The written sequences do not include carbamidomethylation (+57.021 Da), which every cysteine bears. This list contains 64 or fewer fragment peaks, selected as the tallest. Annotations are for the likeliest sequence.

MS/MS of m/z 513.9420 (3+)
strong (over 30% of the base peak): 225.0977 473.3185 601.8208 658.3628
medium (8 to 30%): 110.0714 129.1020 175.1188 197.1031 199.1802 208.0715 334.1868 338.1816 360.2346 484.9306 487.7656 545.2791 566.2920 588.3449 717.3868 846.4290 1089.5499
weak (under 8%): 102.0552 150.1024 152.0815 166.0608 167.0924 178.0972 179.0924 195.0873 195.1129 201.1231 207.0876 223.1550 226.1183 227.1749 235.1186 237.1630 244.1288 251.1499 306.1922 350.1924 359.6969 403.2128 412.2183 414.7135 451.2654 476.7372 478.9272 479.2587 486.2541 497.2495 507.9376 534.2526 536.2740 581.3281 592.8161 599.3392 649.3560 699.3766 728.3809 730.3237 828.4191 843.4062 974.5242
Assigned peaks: y1 +R at 175.1188, y3 +GK at 360.2346, y4 +I at 473.3185, y4(2+) at 237.1630, y5 +D at 588.3449, y6 +E at 717.3868, y7 +E at 846.4290, y8 +K at 974.5242, y8(2+) at 487.7656, y9 +D at 1089.5499, y9(2+) at 545.2791, y10(2+) +I at 601.8208, y11(2+) +I at 658.3628, y12(3+) +H at 484.9306, b2 +SH at 225.0977, b3 +I at 338.1816, b4 +I at 451.2654, b5 +D at 566.2920, b7(2+) +KE at 412.2183, b8(2+) +E at 476.7372, b9(2+) +D at 534.2526, y6-18 at 699.3766, y6-18(2+) at 350.1924, y7-18 at 828.4191, y7-18(2+) at 414.7135, y9-18(2+) at 536.2740, y10-18(2+) at 592.8161, y11-18(2+) at 649.3560, b2-18 at 207.0876, b7-18(2+) at 403.2128, a2 at 197.1031, precursor-18(3+) at 507.9376, internal-II-28 at 199.1802, internal-HI-28 at 223.1550, internal-II at 227.1749, internal-DK at 244.1288, internal-HI at 251.1499, internal-HIID at 479.2587, internal-IDKE at 486.2541, imm E at 102.0552, imm H at 110.0714
Putative IDs:
#1 SHIIDKEEDIGKR | 99%
PTMs: none
Theoretical neutral mass: 1538.8053 Da
Explained intensity: 79%
Bonds covered: 11 of 12
Taxon: Homo sapiens
Precursor neutral mass: 1538.804 Da

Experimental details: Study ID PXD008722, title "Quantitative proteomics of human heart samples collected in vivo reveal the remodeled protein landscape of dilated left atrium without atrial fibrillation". The sample analysed here came from Homo sapiens. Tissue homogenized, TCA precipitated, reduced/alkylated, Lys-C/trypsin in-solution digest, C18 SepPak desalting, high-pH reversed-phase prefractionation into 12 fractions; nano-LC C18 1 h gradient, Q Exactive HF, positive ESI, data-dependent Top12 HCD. Sample conditions: material: right atrium biopsy; clinical group: mitral valve regurgitation; fraction: 11. The digestion used trypsin. Spectra were acquired by HCD fragmentation.